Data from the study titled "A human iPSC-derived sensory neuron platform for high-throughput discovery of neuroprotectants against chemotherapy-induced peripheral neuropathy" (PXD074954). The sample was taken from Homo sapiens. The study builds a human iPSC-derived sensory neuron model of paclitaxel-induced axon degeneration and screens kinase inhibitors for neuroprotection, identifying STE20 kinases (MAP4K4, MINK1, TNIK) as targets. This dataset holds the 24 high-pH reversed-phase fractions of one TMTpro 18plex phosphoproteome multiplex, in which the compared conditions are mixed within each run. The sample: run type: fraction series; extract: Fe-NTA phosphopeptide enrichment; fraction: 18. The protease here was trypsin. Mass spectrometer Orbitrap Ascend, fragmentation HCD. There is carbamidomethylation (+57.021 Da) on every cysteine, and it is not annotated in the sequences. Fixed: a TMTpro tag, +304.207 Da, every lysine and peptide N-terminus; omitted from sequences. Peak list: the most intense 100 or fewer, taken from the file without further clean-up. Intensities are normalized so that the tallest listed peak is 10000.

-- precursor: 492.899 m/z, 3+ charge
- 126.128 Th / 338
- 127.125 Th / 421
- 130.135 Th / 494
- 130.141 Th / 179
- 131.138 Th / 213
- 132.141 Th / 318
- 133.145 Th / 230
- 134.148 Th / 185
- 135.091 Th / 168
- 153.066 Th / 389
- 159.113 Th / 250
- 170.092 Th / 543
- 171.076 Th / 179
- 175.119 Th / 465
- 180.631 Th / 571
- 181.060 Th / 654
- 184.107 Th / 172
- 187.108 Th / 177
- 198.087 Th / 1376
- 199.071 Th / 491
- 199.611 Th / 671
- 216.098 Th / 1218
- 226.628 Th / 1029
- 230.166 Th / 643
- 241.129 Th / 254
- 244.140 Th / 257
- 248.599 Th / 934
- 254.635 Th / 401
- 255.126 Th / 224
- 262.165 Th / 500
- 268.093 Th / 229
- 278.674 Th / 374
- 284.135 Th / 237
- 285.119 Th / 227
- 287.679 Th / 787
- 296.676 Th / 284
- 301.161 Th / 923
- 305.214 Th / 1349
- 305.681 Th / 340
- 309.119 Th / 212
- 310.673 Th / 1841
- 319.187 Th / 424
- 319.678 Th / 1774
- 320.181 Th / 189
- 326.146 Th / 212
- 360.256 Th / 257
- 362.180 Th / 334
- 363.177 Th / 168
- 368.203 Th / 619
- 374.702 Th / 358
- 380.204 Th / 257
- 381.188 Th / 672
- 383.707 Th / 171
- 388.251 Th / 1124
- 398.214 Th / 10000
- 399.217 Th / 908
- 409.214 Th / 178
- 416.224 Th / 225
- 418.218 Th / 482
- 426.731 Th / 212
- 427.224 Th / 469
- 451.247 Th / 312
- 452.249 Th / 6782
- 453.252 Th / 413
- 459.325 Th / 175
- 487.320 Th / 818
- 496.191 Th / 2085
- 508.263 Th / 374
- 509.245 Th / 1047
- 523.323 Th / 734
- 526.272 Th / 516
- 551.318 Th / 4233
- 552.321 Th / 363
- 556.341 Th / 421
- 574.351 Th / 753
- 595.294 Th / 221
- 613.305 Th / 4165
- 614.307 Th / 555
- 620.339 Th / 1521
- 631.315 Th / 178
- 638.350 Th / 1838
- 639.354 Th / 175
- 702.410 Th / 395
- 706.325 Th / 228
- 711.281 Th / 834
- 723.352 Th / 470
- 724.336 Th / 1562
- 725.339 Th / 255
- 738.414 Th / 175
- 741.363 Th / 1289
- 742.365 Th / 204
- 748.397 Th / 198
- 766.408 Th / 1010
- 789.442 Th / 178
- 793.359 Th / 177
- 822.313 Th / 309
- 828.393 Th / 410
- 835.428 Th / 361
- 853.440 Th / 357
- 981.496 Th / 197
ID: M[+15.9949]VSQSQPGS[+79.9663]R
How sure: very strong
Also possible: none
Modified residues: oxidation on M1 and phosphorylation on S9; Elemental formula: C50[13C]7H99N16[15N]2O23PS; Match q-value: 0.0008; Species: Homo sapiens; Order not shown by the fragments: P7-S9
Fragment annotation: 175.119 = y1 | 496.191 = y4 | 248.599 = y4²⁺ | 711.281 = y6 | 452.249 = b1 | 551.318 = b2 | 638.350 = b3 | 766.408 = b4 | 853.440 = b5 | 981.496 = b6 | 244.140 = y2-H3PO4 | 301.161 = y3-H3PO4 | 398.214 = y4-H3PO4 | 199.611 = y4-H3PO4²⁺ | 526.272 = y5-H3PO4 | 613.305 = y6-H3PO4 | 741.363 = y7-H3PO4 | 822.313 = y7-NH3 | 828.393 = y8-H3PO4 | 487.320 = b2-CH4SO | 574.351 = b3-CH4SO | 620.339 = b3-H2O | 702.410 = b4-CH4SO | 748.397 = b4-H2O | 789.442 = b5-CH4SO | 835.428 = b5-H2O | 523.323 = a2 | 738.414 = a4 | 159.113 = int VS-CO | 187.108 = int VS | 198.087 = int SQ-H2O | 216.098 = int SQ | 305.214 = intact tag | 126.128 = tag reporter | 127.125 = tag reporter | 130.135 = tag reporter | 130.141 = tag reporter | 131.138 = tag reporter | 132.141 = tag reporter | 133.145 = tag reporter | 134.148 = tag reporter | 399.217 = y4-H3PO4 iso1 | 453.252 = b1 iso1 | 552.321 = b2 iso1 | 614.307 = y6-H3PO4 iso1 | 639.354 = b3 iso1 | 742.365 = y7-H3PO4 iso1